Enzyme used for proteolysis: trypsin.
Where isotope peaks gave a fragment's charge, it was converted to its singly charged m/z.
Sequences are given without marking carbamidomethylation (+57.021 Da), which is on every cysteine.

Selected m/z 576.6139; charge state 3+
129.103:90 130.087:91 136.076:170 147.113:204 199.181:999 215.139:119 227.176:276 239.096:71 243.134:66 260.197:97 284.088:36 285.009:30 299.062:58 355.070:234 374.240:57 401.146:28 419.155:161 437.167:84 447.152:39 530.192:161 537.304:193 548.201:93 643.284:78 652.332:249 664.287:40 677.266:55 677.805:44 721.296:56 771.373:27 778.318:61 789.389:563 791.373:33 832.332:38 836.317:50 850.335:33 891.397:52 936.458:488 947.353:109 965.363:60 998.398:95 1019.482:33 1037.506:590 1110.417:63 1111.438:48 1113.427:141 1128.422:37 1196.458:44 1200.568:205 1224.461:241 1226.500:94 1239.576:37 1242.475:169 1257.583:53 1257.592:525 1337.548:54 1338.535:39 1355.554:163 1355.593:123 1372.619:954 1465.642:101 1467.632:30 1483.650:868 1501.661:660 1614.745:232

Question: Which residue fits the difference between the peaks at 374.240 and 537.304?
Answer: Observed difference: 163.064. Matching residue: tyrosine (Y). Residue mass: 163.063.

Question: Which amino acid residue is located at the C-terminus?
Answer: Lysine, i.e. K.

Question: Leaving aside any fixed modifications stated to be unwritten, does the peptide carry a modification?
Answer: Yes. Mods: deamidation on N4.

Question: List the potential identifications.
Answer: LLEN[Deamidated]GYTFHDYNIK - 0.98

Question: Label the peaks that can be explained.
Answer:
* 129.103 = y1-H2O
* 130.087 = y1-NH3
* 136.076 = Y immonium
* 147.113 = y1
* 199.181 = a2
* 215.139 = LE-CO internal
* 227.176 = b2
* 243.134 = LE internal
* 260.197 = y2
* 374.240 = y3
* 437.167 = N[Deamidated]GYT internal
* 537.304 = y4
* 652.332 = y5
* 677.805 = b11++
* 771.373 = y6-H2O
* 789.389 = y6
* 791.373 = b13++
* 936.458 = y7
* 1037.506 = y8
* 1200.568 = y9
* 1239.576 = y10-H2O
* 1257.592 = y10
* 1355.593 = y11-NH3
* 1372.619 = y11
* 1483.650 = y12-H2O
* 1501.661 = y12
* 1614.745 = y13

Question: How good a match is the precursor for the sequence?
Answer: The calculated m/z is 576.6140, so the error is -0.2 ppm.